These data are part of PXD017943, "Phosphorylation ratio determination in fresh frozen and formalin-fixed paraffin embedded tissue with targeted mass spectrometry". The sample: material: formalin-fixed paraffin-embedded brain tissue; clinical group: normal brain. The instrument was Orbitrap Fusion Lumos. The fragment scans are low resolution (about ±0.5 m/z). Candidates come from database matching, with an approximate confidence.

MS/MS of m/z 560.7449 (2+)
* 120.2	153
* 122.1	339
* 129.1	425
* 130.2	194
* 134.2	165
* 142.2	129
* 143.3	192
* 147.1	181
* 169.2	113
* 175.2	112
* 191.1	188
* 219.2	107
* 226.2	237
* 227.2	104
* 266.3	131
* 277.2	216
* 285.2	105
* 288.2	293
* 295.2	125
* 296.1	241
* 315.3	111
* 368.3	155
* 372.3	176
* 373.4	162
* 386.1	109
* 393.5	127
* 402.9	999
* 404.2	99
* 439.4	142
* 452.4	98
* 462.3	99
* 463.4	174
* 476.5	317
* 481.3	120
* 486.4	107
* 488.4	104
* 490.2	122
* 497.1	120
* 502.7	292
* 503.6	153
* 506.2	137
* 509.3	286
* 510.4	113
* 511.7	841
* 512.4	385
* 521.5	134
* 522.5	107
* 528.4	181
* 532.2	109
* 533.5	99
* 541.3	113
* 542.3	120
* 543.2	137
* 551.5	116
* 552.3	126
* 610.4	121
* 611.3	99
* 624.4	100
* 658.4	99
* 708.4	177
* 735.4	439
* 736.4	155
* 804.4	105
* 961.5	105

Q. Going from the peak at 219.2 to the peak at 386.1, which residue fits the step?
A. The residue mass of serine (S) with phosphorylation is 167.0, which matches the gap of 166.9.

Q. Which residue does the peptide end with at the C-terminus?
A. K, that is, lysine.

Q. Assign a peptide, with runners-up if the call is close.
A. AFS(+79.97)PEHGPAK
Confidence in the match: 0.99

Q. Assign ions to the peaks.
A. 402.9: y8-H3PO4++ | 511.7: parent-H3PO4++ | 735.4: y7 | 129.1: y1-H2O | 476.5: y9-H3PO4++ | 288.2: b3-H3PO4 | 509.3: y5 | 191.1: a2 | 147.1: y1 | 708.4: b7-H3PO4 | 372.3: y4 | 736.4: y7 iso1 | 368.3: b3-H2O or y7++ | 120.2: F immonium | 510.4: y5 iso1 | 315.3: y3 | 386.1: b3 | 219.2: b2 | 804.4: y8-H3PO4

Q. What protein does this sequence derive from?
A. Protein shisa-9 (SHISA9, B4DS77), residues 335 to 344.

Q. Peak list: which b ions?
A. b2 and b3.

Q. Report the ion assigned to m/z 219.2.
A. m/z 219.2, ion b2, the first 2 residues (AF), charge 1+.

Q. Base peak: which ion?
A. The peak at m/z 402.9 is y8-H3PO4++: the last 8 residues (SPEHGPAK), charge 2+ after loss of phosphoric acid.